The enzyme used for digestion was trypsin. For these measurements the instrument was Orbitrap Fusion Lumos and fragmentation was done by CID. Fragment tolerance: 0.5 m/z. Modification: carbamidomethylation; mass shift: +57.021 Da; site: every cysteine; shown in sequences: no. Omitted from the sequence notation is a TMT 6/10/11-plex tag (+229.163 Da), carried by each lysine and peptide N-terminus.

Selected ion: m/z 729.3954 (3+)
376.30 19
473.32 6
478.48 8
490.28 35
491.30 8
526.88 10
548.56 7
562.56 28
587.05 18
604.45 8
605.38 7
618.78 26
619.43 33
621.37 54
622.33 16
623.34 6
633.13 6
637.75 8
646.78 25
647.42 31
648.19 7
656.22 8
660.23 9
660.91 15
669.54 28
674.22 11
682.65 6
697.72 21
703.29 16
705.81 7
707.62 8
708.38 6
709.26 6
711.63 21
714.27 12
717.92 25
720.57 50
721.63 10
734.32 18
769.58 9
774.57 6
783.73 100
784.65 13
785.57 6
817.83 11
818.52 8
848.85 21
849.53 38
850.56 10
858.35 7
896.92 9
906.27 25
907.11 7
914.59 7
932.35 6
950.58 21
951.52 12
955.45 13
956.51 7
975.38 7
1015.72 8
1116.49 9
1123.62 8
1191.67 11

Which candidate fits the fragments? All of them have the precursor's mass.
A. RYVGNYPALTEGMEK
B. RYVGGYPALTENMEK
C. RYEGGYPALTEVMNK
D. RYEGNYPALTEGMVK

C, sequence RYEGGYPALTEVMNK.

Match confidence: 99%
Marked peaks: 376.30: y1, 490.28: y2, 621.37: y3, 720.57: y4, 849.53: y5, 950.58: y6, 955.45: b6, 478.48: b6^2, 526.88: b7^2, 1123.62: b8, 562.56: b8^2, 618.78: b9^2, 669.54: b10^2, 783.73: b12^2, 848.85: b13^2, 906.27: b14^2, 473.32: y2-NH3, 896.92: b14-H2O^2, 491.30: y2 iso1, 622.33: y3 iso1, 721.63: y4 iso1, 850.56: y5 iso1, 951.52: y6 iso1, 956.51: b6 iso1